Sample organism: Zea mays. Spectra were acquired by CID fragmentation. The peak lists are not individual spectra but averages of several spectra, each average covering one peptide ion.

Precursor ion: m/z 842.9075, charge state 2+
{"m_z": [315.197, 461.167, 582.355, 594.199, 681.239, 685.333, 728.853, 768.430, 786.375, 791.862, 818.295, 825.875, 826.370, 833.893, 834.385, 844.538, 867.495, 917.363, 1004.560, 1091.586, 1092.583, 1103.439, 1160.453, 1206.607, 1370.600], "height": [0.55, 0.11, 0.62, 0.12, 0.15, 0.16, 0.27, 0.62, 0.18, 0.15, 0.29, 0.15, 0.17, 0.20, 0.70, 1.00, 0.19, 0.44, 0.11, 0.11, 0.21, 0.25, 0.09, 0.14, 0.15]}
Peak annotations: y3 = 315.197 | y6 = 582.355 | y7 = 768.430 | y8 = 867.495 | y9 = 1004.560 | y10 = 1091.586 | y11 = 1206.607 | y12²⁺ = 685.333 | y13²⁺ = 728.853 | b5 = 594.199 | b6 = 681.239 | b7 = 818.295 | b8 = 917.363 | b9 = 1103.439 | b10 = 1160.453 | b12 = 1370.600 | b4-H2O = 461.167 | prec-H2O²⁺ = 833.893 | prec-NH3²⁺ = 834.385
Suggested sequence: NNSYDSHVWGPLPAK (0.99)
PTMs: none
Intensity explained: 74%
Backbone bonds with an ion: 10 of 14
Residues whose order the peaks leave open: P11-L12, P13-K15